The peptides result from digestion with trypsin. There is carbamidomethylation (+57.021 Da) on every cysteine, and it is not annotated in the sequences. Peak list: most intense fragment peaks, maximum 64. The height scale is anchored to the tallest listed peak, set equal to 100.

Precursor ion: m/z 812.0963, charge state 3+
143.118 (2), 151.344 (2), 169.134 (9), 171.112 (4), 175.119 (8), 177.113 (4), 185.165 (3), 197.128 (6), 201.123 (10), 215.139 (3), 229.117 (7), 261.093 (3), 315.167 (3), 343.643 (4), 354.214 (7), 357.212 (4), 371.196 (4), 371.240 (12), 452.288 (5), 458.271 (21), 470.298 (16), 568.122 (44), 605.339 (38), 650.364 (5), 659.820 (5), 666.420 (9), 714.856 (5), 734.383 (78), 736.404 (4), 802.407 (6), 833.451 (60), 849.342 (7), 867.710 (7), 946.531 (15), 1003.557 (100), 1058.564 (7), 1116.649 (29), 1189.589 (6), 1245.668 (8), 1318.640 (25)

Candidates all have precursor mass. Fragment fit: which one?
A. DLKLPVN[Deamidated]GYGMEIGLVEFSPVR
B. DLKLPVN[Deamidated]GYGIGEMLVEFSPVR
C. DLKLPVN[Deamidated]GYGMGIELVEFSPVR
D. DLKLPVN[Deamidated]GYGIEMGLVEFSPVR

Select A (DLKLPVN[Deamidated]GYGMEIGLVEFSPVR).

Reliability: 95%
Peak assignments:
ion	m/z
int(IG-CO)	143.12
int(PV-CO)	169.13
int(IG)	171.11
y1	175.12
int(PV)	197.13
a2	201.12
b2	229.12
y3-NH3	354.21
b3	357.21
y3	371.24
b4-H2O	452.29
y4	458.27
b4	470.30
y5	605.34
b12++	659.82
b6	666.42
y6	734.38
y7	833.45
y8	946.53
y9	1003.56
b10	1058.56
y10	1116.65
b11	1189.59
y11	1245.67
b12	1318.64